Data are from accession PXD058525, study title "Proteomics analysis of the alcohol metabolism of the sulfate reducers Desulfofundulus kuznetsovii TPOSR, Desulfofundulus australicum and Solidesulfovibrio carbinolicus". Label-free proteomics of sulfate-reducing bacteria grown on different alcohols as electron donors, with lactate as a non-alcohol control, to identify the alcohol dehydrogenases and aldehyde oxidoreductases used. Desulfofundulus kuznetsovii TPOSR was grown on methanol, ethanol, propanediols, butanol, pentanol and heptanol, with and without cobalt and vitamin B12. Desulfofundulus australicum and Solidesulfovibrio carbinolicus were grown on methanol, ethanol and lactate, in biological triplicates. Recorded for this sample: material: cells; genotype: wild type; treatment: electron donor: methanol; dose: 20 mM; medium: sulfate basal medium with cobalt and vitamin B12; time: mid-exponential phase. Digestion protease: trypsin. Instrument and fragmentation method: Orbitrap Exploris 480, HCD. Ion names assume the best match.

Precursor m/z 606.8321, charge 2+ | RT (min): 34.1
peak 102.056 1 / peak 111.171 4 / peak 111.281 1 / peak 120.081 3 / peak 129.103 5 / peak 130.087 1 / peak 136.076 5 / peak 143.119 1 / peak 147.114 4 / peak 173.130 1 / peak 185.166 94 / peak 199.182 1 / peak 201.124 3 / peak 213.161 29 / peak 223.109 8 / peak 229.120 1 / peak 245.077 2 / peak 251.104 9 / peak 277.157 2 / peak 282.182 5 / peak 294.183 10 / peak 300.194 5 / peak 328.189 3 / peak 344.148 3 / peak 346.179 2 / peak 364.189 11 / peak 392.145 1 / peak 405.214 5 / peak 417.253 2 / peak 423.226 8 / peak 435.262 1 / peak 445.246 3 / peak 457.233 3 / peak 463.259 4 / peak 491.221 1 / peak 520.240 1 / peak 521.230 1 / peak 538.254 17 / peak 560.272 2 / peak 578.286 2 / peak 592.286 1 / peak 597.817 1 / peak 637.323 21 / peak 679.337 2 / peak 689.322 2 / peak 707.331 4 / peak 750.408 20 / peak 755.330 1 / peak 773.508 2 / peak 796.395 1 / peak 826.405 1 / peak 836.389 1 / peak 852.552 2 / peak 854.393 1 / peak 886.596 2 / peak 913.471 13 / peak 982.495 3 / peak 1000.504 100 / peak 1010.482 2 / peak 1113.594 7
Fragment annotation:
- y_1+, 147.114
- y_2+, 294.183
- y_3+, 423.226
- y_4+, 538.254
- y_5+, 637.323
- y_6+, 750.408
- y_7+, 913.471
- y_8+, 1000.504
- y_9+, 1113.594
- b_2+, 213.161
- b_3+, 300.194
- b_4+, 463.259
- y_1-H2O+, 129.103
- y_1-NH3+, 130.087
- y_2-NH3+, 277.157
- y_3-H2O+, 405.214
- y_4-H2O+, 520.240
- y_4-NH3+, 521.230
- y_8-H2O+, 982.495
- b_3-H2O+, 282.182
- b_4-H2O+, 445.246
- a_2+, 185.166
- a_4+, 435.262
- internal-IS-CO, 173.130
- internal-IS, 201.124
- internal-SY-CO, 223.109
- internal-DE, 245.077
- internal-SY, 251.104
- internal-LVD, 328.189
- internal-VDE, 344.148
- internal-ISY-H2O, 346.179
- internal-ISY, 364.189
- internal-DEF, 392.145
- internal-LVDE, 457.233
- E immonium, 102.056
- F immonium, 120.081
- Y immonium, 136.076
What it could be:
* VISYLVDEFK (very high)
Mods: none
Formula: C58H89N11O17
Matched intensity: 92%
Bonds covered: 9 of 9
Protein: Chaperone protein DnaK (dnaK, A0A4P6HJ80)
Precursor neutral mass: 1211.650 Da